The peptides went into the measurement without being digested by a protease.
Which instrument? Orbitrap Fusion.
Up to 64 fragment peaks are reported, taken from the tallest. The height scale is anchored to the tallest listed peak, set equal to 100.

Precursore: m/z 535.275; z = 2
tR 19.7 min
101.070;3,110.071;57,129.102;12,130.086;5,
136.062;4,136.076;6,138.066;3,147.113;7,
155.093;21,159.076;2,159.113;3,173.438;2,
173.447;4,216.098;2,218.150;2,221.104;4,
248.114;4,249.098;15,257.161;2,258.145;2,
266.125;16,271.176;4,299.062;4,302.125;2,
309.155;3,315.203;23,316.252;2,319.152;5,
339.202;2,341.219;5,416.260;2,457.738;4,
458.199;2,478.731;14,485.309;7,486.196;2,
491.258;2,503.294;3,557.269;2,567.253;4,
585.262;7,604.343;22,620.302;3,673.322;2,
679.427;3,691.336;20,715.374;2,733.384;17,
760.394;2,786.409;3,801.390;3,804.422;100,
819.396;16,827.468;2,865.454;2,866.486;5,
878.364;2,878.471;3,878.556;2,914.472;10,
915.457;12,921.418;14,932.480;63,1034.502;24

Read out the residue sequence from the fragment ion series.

The precursor m/z of 535.275 at charge 2+ translates to a neutral mass of 1068.535 Da.

y series read C-terminus first; origin at water plus a proton (19.018):
y(n) 416.260: +397.242 = a gap of unknown composition
y(n) 503.294: +87.034 = S
y(n) 604.343: +101.049 = T
y(n) 733.384: +129.041 = E
y(n) 804.422: +71.038 = A
y(n) 932.480: +128.058 = Q
What is left from the last y ion to MH+: 137.06 = H

Here is the b series, read from the N-terminus and starting from a proton (1.007):
b2 266.125: +265.118 = perhaps H + Q (order unknown)
b(n) 567.253: +301.128 = a gap of unknown composition

These steps get as far as HQAETS{397.242}, leaving the gaps open.

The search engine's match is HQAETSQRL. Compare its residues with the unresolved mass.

397.242: QRL, 397.244 by calculation
Calculated mass 1068.531 Da; observed 1068.535 Da.

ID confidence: 0.99
Ions assigned:
y7	804.422
y8	932.480
H immonium	110.071
y5	604.343
y6	733.384
b2	266.125
b2-NH3	249.098
b8-NH3	921.418
y8-NH3	915.457
y8-H2O	914.472
b3-H2O	319.152
y8-H2O++	457.738
b5	567.253
y2-NH3	271.176
b2-H2O	248.114
Q immonium	101.070
y4	503.294
y7-H2O	786.409
SQ internal	216.098
y6-H2O	715.374
y3	416.260